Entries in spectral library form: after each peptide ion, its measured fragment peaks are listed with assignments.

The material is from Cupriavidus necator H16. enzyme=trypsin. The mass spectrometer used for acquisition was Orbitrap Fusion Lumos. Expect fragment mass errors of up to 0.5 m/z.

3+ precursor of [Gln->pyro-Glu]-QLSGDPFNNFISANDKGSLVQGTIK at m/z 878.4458
144.9 109
217.1 300
260.0 828 y2
261.1 132
294.0 125 b3-H2O
312.0 312 b3
323.1 127 y6 2+
324.0 116
351.1 123 b4-H2O
359.1 157
369.0 131 b4
376.1 163
418.3 98
438.1 178
466.1 139 b5-H2O
484.0 265 b5
543.6 92
590.2 106
603.1 205
620.1 100
630.8 99
644.8 93
645.3 120 y6
688.3 105
700.9 106
709.2 120
709.7 491 y14 2+
711.7 119
714.5 127
717.4 641 y20 3+
717.8 172
718.1 132
733.3 133
762.5 165
765.8 230 y15 2+
766.5 135
767.5 116
788.7 108
804.5 114
814.6 135
825.7 99
828.2 98
831.4 103
839.4 126
839.9 163 y16 2+
896.2 339 y17 2+
902.4 389 y9
903.5 92 y9 isotope
953.3 215
953.8 267 y18 2+
954.3 160
973.3 100
1027.4 104 y19 2+
1027.8 160
1030.5 212 y10
1067.2 91
1075.4 999 y20 2+
1075.8 583
1076.4 427
1136.4 96
1145.7 129
1259.7 117
1417.7 329 y14
1418.4 168
Estimated confidence: 99%

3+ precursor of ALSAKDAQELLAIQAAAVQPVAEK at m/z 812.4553
147.1 113 y1
157.0 97 a2
185.1 183 b2
200.0 152
242.0 174
313.1 136
347.1 236 y3
457.7 154
458.1 157 b9 2+
500.2 209
500.7 95
514.1 339 b10 2+
514.6 288
543.2 999 y5
544.3 310 y5 isotope
545.2 98
547.1 95
570.7 437 b11 2+
571.6 115
606.1 411 b12 2+
606.7 263
607.3 149
654.3 268
655.3 136
662.7 180 b13 2+
671.3 319 y6
672.3 158 y6 isotope
720.6 101
732.7 126
742.2 95
762.8 199 b15 2+
770.4 460 y7
771.4 115 y7 isotope
785.3 156 b8
841.4 528 y8
843.3 127
912.4 866 y9
913.4 328 y9 isotope
914.4 507 b9
915.3 141 b9 isotope
923.3 99
940.3 98
983.4 855 y10
984.4 244 y10 isotope
985.5 130
1027.5 673 b10
1028.4 312 b10 isotope
1029.4 102
1094.4 130
1095.5 99
1096.4 98
1098.4 159
1111.1 109
1111.5 380 y11
1112.5 277 y11 isotope
1140.5 241 b11
1141.4 200 b11 isotope
1211.5 250 b12
1212.6 164 b12 isotope
1213.5 117
1225.5 113
1295.6 101 y13
1324.6 310 b13
1325.6 186 b13 isotope
Estimated confidence: 99%